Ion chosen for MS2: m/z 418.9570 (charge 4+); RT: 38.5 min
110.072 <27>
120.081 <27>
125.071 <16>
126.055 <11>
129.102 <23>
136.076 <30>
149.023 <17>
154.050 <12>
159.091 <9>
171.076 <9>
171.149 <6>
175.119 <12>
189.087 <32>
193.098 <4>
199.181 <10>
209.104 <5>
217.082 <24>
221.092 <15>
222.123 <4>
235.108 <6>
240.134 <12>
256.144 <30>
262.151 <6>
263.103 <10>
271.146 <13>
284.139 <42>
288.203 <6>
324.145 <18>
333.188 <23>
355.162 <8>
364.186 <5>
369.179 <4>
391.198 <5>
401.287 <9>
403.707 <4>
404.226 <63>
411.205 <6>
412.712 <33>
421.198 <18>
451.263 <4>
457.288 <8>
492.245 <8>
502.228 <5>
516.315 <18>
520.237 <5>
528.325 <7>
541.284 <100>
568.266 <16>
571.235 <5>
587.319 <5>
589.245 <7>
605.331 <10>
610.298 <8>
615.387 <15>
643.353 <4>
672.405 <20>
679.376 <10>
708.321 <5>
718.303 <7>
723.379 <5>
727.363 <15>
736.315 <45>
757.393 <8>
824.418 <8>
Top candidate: SEEKDFLPWHAASR
Reliability: firm, 99%
PTMs: none; Precursor error: -1.0 ppm; Explained intensity: 63%; From protein: Thyrotropin-releasing hormone-degrading ectoenzyme (TRHDE, Q9UKU6); Position in protein: 791-804; Taxon: Homo sapiens; Neutral mass: 1671.799 Da; Residues whose order the peaks leave open: S1-E2, E3-D5
Fragment annotation: immonium H at 110.072, immonium F at 120.081, immonium W at 159.091, y1 at 175.119, a2 at 189.087, internal HA at 209.104, b2 at 217.082, internal DF-CO at 235.108, internal PW-CO at 256.144, y2 at 262.151, internal DF at 263.103, y5++ at 271.146, internal PW at 284.139, internal WH at 324.145, y3 at 333.188, y6++ at 364.186, internal KDF at 391.198, y7-H2O++ at 403.707, y4 at 404.226, y7++ at 412.712, internal PWH at 421.198, internal EKDF at 520.237, y5 at 541.284, b5-H2O at 571.235, b5 at 589.245, a6 at 708.321, b6-H2O at 718.303, y6 at 727.363, b6 at 736.315, y7 at 824.418

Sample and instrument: In terms of species, the sample is from Homo sapiens. MS/MS fragmentation: HCD.